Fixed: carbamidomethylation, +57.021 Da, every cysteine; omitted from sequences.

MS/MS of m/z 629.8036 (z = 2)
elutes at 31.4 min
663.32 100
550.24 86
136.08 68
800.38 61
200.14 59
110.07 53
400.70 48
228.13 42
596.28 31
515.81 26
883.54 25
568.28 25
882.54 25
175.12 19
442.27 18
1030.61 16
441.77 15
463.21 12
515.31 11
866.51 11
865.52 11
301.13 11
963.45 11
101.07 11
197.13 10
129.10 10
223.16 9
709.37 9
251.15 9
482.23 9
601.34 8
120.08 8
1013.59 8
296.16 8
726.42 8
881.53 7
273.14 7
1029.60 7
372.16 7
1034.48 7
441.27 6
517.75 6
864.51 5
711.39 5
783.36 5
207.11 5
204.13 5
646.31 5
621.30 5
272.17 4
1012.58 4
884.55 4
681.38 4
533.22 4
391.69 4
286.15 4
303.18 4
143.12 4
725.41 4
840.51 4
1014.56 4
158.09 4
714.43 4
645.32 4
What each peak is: {"175.12": "y1 +R", "303.18": "y2 +Q", "463.21": "y3 +C", "550.24": "y4 +S", "663.32": "y5 +L", "800.38": "y6 +H", "400.70": "y6++", "963.45": "y7 +Y", "482.23": "y7++", "1034.48": "y8 +A", "517.75": "y8++", "296.16": "b3 +(-17.03)-QIA", "596.28": "b5 +YH", "709.37": "b6 +L", "158.09": "y1-NH3", "286.15": "y2-NH3", "533.22": "y4-NH3", "645.32": "y5-H2O", "783.36": "y6-NH3", "391.69": "y6-H2O++", "207.11": "b2-H2O", "197.13": "a2", "568.28": "a5", "223.16": "internal-HL-CO", "251.15": "internal-HL", "273.14": "internal-YH-CO", "301.13": "internal-YH", "372.16": "internal-AYH", "101.07": "immonium Q", "110.07": "immonium H", "136.08": "immonium Y"}
Rank 1: (-17.03)-QIAYHLSCQR (secure, 99%)
Mods: cyclisation to pyroglutamate on the N-terminus
Formula: C54H83N17O16S
Calculated mass: 1257.5924 Da
Mass error: +0.2 ppm
Share of listed intensity explained: 63%
Bonds covered: 8 of 9
Precursor neutral mass: 1257.593 Da
Order not shown by the fragments: Q1-I2

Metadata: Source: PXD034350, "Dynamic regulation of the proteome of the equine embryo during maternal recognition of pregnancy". The sample was taken from Equus caballus. The proteins were cleaved with trypsin. The fragmentation method was HCD, and the measurements were made on Q Exactive HF.